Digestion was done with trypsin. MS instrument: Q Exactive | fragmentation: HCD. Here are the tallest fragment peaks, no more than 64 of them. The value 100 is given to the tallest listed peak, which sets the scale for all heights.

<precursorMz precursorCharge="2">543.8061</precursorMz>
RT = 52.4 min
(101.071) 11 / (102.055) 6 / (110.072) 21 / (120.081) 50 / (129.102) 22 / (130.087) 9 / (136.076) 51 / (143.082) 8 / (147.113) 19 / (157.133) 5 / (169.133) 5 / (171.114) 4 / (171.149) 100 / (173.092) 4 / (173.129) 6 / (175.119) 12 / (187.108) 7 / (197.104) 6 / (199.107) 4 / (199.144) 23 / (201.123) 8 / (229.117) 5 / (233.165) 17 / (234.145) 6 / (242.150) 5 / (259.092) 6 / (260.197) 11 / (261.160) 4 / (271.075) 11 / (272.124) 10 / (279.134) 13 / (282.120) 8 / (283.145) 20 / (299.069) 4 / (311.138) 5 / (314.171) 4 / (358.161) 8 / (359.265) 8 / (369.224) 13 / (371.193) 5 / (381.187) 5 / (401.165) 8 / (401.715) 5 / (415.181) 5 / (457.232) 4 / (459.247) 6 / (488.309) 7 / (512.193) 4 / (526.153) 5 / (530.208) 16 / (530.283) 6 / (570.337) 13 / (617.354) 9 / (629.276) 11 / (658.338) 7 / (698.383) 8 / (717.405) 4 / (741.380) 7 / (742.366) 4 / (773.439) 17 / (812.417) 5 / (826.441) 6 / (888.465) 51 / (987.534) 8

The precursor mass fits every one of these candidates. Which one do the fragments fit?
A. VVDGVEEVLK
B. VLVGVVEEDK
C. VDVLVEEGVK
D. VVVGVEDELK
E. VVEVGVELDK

Option A. Counting the matched b and y ions gives 11 for A, 2 for B, 4 for C, 6 for D and 4 for E.

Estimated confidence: 99%
Ion assignments: 102.055 immonium E, 129.102 y(1)-H2O, 130.087 y(1)-NH3, 147.113 y(1), 171.149 a(2), 199.144 b(2), 260.197 y(2), 272.124 int VDG, 314.171 b(3), 358.161 int VEE, 359.265 y(3), 371.193 b(4), 401.165 int DGVE, 415.181 int GVEE, 457.232 int VEEV, 488.309 y(4), 617.354 y(5), 773.439 y(7), 888.465 y(8), 987.534 y(9)